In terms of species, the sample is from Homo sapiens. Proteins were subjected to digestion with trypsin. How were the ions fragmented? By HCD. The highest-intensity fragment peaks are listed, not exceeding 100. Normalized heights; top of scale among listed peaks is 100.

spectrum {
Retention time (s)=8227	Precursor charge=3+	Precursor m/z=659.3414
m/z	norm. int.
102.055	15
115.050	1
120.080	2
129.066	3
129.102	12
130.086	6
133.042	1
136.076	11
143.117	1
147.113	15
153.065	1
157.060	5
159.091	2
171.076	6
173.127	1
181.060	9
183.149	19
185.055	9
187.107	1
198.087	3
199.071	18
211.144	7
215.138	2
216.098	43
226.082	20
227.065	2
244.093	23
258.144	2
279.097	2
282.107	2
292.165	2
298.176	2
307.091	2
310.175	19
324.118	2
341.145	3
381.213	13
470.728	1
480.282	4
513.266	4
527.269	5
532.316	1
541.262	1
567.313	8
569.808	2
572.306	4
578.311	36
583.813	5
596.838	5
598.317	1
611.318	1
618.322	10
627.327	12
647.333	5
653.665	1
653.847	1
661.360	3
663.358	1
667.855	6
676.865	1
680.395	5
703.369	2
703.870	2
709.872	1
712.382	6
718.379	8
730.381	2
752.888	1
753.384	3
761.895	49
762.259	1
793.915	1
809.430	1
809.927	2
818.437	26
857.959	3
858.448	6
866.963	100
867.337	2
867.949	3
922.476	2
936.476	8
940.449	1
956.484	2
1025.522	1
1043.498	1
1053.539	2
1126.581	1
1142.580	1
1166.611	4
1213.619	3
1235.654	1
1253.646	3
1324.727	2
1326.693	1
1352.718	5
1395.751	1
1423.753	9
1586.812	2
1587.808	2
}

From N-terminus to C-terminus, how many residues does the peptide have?
Length: 17 residues.

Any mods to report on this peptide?
None.

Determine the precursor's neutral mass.
The value is 1975.002 Da, the product of (m/z − 1.00728) and 3.

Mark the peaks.
147.113 -> y1+ +K | 310.175 -> y2+ +Y | 381.213 -> y3+ +A | 480.282 -> y4+ +V | 567.313 -> y5+ +S | 680.395 -> y6+ +L | 532.316 -> y9++ +RNL | 596.838 -> y10++ +E | 661.360 -> y11++ +E | 718.379 -> y12++ +N | 761.895 -> y13++ +S | 818.437 -> y14++ +L | 866.963 -> y15++ +P | 578.311 -> y15+++ | 244.093 -> b2+ +NE | 341.145 -> b3+ +P | 541.262 -> b5+ +LS | 129.102 -> y1-H2O+ | 130.086 -> y1-NH3+ | 292.165 -> y2-H2O+ | 709.872 -> y12-NH3++ | 752.888 -> y13-H2O++ | 753.384 -> y13-NH3++ | 809.430 -> y14-H2O++ | 809.927 -> y14-NH3++ | 857.959 -> y15-H2O++ | 858.448 -> y15-NH3++ | 922.476 -> y16-H2O++ | 226.082 -> b2-H2O+ | 227.065 -> b2-NH3+ | 324.118 -> b3-NH3+ | 216.098 -> a2+ | 513.266 -> a5+ | 653.665 -> parent-NH3+++ | 183.149 -> internal PL-CO | 187.107 -> internal SV | 211.144 -> internal PL | 258.144 -> internal SVA | 298.176 -> internal PLS | 102.055 -> immonium E | 136.076 -> immonium Y

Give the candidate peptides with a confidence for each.
- NEPLSNEERNLLSVAYK (99%)